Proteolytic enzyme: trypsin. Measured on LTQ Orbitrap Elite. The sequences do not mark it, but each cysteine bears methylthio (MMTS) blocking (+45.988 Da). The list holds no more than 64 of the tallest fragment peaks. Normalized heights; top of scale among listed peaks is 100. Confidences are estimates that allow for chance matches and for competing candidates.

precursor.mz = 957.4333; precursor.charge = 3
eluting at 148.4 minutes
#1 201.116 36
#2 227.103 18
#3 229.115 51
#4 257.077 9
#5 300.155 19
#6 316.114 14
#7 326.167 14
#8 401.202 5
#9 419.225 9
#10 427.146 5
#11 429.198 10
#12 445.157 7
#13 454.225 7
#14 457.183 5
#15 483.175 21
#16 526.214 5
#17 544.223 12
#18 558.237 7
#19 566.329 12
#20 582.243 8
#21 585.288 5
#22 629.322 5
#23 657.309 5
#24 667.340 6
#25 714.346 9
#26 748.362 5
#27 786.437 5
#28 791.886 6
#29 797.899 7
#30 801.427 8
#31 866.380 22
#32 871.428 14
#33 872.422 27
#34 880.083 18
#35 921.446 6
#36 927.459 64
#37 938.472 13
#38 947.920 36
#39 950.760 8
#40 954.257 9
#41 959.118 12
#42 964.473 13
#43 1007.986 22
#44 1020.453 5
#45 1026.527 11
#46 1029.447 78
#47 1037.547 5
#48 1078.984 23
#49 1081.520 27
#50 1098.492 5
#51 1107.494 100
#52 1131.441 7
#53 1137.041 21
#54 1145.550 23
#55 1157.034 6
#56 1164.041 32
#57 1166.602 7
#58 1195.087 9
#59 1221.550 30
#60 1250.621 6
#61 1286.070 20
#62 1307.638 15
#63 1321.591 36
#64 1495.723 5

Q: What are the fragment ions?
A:
ion	m/z
b2	229.115
b3	300.155
int AED	316.114
a4	401.202
y5	419.225
b4	429.198
int EAED	445.157
b5-H2O	526.214
b5	544.223
b6	657.309
y7	667.340
y15²⁺	791.886
y16²⁺	866.380
y9	927.459
y17²⁺	947.920
y18-H2O²⁺	1020.453
y10	1026.527
y18²⁺	1029.447
y19²⁺	1078.984
y20-H2O²⁺	1098.492
y20²⁺	1107.494
y21²⁺	1164.041
y22²⁺	1221.550
y12	1250.621
y23²⁺	1286.070
y13	1307.638
y24²⁺	1321.591

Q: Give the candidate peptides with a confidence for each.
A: VEAEDLGVYYCFQGSHVPYTFGGGTK - 99%

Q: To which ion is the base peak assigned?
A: m/z: 1107.494 | Ion: y20²⁺ | Description: the last 20 residues (GVYYCFQGSHVPYTFGGGTK), charge 2+

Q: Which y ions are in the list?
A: y5, y7, y9, y10, y12, y13, y15, y16, y17, y18, y19, y20, y21, y22, y23 and y24.